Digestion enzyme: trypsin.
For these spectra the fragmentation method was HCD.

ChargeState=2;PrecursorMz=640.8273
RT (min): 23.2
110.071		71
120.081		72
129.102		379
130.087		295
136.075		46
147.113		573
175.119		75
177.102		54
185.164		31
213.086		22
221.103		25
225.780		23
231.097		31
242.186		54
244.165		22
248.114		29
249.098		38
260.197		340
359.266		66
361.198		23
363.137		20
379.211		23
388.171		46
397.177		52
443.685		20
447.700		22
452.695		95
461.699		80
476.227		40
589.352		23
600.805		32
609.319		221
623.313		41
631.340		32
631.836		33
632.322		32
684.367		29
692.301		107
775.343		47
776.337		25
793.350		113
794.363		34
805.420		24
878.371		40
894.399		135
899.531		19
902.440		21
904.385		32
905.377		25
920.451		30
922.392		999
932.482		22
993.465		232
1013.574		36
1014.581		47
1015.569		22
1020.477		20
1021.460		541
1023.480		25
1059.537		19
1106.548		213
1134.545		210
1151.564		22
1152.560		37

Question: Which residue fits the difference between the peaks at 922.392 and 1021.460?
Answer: gap=99.068; residue=valine (V); residue mass=99.068

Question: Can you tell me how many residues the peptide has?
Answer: It has 11 residues.

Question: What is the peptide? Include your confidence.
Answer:
  GFRDSETEVLK (confidence 99%)

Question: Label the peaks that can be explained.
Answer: y1+ at 147.113, y2+ at 260.197, y3+ at 359.266, y5+ at 589.352, y8+ at 920.451, b3+ at 361.198, b4+ at 476.227, b6+ at 692.301, b7+ at 793.350, b7++ at 397.177, b8+ at 922.392, b8++ at 461.699, b9+ at 1021.460, b10+ at 1134.545, y1-H2O+ at 129.102, y1-NH3+ at 130.087, y2-H2O+ at 242.186, y8-H2O+ at 902.440, y9-NH3+ at 1059.537, b7-H2O+ at 775.343, b7-H2O++ at 388.171, b8-H2O+ at 904.385, b8-H2O++ at 452.695, a2+ at 177.102, a8+ at 894.399, a9+ at 993.465, a10+ at 1106.548, int(ET-H2O) at 213.086, int(ET) at 231.097, immonium F at 120.081

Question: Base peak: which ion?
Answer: m/z 922.392 is assigned as b8+, that is, the first 8 residues (GFRDSETE), charge 1+.

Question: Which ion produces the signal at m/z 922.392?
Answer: m/z 922.392 is assigned as b8+, that is, the first 8 residues (GFRDSETE), charge 1+.

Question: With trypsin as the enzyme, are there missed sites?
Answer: Yes, 1: after R3.